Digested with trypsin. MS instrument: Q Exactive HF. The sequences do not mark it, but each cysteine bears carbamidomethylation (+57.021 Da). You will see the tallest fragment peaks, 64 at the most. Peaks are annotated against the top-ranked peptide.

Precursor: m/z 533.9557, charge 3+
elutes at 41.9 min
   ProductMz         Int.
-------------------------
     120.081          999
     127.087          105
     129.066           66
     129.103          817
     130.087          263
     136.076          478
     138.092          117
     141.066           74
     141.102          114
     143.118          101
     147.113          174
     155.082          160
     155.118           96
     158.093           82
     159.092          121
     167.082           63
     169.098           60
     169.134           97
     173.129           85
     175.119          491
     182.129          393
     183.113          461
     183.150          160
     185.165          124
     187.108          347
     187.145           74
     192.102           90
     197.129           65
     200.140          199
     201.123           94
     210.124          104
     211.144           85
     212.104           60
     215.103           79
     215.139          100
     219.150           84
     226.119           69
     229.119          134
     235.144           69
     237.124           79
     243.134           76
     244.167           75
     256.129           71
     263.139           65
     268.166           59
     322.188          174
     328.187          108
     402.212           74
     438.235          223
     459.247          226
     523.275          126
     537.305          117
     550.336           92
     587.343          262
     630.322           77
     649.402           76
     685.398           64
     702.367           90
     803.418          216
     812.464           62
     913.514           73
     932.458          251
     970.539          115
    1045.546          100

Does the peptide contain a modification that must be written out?
Nope.

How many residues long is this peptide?
Its length is 13 residues.

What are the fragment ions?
[(120.081, "F immonium"), (158.093, "y1-NH3"), (175.119, "y1"), (200.140, "a2"), (210.124, "b2-H2O"), (322.188, "y2"), (328.187, "int. VID"), (402.212, "y6++"), (438.235, "b4-H2O"), (459.247, "y3"), (523.275, "y8++"), (537.305, "b5-H2O"), (587.343, "y4"), (630.322, "y10++"), (702.367, "y5"), (803.418, "y6"), (932.458, "y7"), (1045.546, "y8")]

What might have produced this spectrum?
QVIDVLETDKHFR
Posterior probability: 0.99
Competing matches: nothing close